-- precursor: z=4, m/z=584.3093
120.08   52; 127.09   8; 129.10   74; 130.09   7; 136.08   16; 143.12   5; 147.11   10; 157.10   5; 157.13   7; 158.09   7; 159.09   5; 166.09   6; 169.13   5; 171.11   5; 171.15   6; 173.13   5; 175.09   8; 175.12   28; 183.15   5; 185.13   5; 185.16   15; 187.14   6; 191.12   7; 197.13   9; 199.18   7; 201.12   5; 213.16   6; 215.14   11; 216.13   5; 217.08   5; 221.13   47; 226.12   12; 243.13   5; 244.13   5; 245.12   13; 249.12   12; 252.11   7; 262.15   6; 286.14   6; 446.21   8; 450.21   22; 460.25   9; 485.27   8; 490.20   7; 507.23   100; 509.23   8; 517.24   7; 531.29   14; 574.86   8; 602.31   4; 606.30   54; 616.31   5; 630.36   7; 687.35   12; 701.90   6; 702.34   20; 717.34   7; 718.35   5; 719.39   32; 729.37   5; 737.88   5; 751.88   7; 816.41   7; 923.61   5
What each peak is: 175.12 is y1 +R, 262.15 is y2 +S, 450.21 is y4 +GM, 507.23 is y5 +G, 606.30 is y6 +V, 719.39 is y7 +L, 446.21 is b4, 517.24 is b5 +A, 687.35 is b7 +GI, 702.34 is b14++, 751.88 is b15++ +V, 158.09 is y1-NH3, 245.12 is y2-NH3, 490.20 is y5-NH3, 175.09 is a2, 129.10 is int. VG-CO, 143.12 is int. GI-CO, 157.10 is int. VG, 171.11 is int. GI, 173.13 is int. IS-CO, 185.16 is int. VI-CO, 201.12 is int. IS, 213.16 is int. VI, 215.14 is int. EI-CO, 216.13 is int. SK, 217.08 is int. SE, 243.13 is int. EI, 244.13 is int. KD, 286.14 is int. IGD
Rank 1: AMKDAGISKSEIGDVILVGGMSR [0.99]
Modifications: none
Formula: C98H172N28O33S2
Calculated monoisotopic mass: 2333.2083 Da
Precursor mass error: -0.1 ppm
Intensity explained: 59%
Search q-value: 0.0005
Neutral mass: 2333.208 Da
Stretches of unproven order: A1-D4, G6-I7, S8-D14, G20-M21

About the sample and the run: Peptides were produced with trypsin as the protease. Spectra were recorded on Q Exactive using HCD fragmentation.